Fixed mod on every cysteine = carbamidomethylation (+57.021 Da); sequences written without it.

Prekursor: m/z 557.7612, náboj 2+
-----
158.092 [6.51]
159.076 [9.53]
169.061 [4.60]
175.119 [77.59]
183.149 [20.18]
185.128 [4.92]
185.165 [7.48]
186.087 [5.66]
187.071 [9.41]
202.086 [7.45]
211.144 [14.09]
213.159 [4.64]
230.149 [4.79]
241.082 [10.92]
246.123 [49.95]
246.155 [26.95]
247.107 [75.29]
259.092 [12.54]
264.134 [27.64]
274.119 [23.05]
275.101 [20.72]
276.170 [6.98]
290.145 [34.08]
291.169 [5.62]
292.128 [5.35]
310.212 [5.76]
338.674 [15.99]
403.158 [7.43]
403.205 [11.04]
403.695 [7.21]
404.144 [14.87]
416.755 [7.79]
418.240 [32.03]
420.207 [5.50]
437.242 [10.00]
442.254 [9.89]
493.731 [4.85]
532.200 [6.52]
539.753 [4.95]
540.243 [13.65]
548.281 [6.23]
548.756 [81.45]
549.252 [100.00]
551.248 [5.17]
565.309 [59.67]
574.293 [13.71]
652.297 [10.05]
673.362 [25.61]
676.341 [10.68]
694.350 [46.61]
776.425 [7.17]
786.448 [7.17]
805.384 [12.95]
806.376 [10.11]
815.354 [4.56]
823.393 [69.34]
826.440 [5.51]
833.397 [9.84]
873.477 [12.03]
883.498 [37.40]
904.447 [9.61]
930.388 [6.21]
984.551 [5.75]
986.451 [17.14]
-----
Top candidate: QYEEFKDR, 0.99
Elemental formula: C49H71N13O17
Mass error: -1.1 ppm
Matched intensity: 59%
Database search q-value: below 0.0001
Measured neutral mass: 1113.508 Da
Order taken from the database: none
What each peak is: 158.092 is y_1-17, 175.119 is y_1, 241.082 is int EE-18, 259.092 is int EE, 264.134 is a_2, 274.119 is b_2-18, 275.101 is b_2-17, 276.170 is int FK, 290.145 is y_2, 292.128 is b_2, 338.674 is y_5-18(2+), 403.158 is b_3-18, 404.144 is b_3-17, 418.240 is y_3, 493.731 is y_7(2+), 532.200 is b_4-18, 548.281 is y_4-17, 548.756 is p-18(2+), 549.252 is p-17(2+), 565.309 is y_4, 676.341 is y_5-18, 694.350 is y_5, 805.384 is y_6-18, 823.393 is y_6, 986.451 is y_7
Probably co-isolated: KTPIVVNDAR, charge 2, m/z 556.82; its peaks: 230.149 is b_2, 246.155 is y_2, 574.293 is y_5, 673.362 is y_6, 786.448 is y_7, 883.498 is y_8, 984.551 is y_9

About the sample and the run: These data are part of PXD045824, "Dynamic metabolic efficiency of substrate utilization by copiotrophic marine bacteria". Species listed for the study: Alteromonas macleodii and Ruegeria pomeroyi DSS-3. Experimental condition: strain: DSS-3; material: cells; medium: acetate. Peptides were produced with trypsin as the protease. The instrument in this experiment was Orbitrap Fusion.